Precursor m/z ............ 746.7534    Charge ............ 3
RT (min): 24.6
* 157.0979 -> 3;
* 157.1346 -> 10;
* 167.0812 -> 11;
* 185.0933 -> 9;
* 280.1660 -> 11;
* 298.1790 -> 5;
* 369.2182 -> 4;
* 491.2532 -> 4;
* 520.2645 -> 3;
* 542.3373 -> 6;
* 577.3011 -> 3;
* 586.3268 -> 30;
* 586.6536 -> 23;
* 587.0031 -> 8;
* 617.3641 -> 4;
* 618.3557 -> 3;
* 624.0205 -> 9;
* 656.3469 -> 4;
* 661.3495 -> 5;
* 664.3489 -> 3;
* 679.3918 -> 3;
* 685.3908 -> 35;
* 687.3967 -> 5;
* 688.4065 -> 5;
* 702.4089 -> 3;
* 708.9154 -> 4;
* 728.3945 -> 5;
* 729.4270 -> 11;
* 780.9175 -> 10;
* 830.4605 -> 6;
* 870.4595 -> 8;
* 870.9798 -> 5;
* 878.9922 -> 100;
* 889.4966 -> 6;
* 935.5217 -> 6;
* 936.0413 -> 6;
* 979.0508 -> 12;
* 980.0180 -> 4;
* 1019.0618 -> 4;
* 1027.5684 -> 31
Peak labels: y(15)++ = 780.92, y(16)++ +V = 830.46, y(17)++ +P = 878.99, y(18)++ +L = 935.52, y(19)++ +S = 979.05, y(20)++ +P = 1027.57, b(4)+ = 369.22, y(17)-NH3++ = 870.46, y(20)-NH3++ = 1019.06, a(2)+ = 157.13, int(VG) = 157.10, int(PS-H2O) = 167.08, int(PS) = 185.09, int(LPS-H2O) = 280.17, int(LPS) = 298.18
Ranked matches:
1. ALPSLPVGSHAKVSSPQPRGPR (confidence 90%)
PTMs: none | From protein: Gastric inhibitory polypeptide (GIP, P09681) | Organism: Homo sapiens

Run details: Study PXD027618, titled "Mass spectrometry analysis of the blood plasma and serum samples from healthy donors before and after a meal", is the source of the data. The sample is from Homo sapiens. Healthy donors gave serum before a meal and 3, 5, 7 and 9 h after a meal to follow how microbiota-derived (non-human) peptides in the bloodstream change over time after food intake. Serum peptidomes were searched against a combined human and human-microbiota protein database. Sample conditions: material: blood serum; clinical group: healthy; extract: endogenous peptides (below 10 kDa ultrafiltrate, C18 desalted). Peptides analyzed as is, no protease digest. Instrument = Q Exactive HF.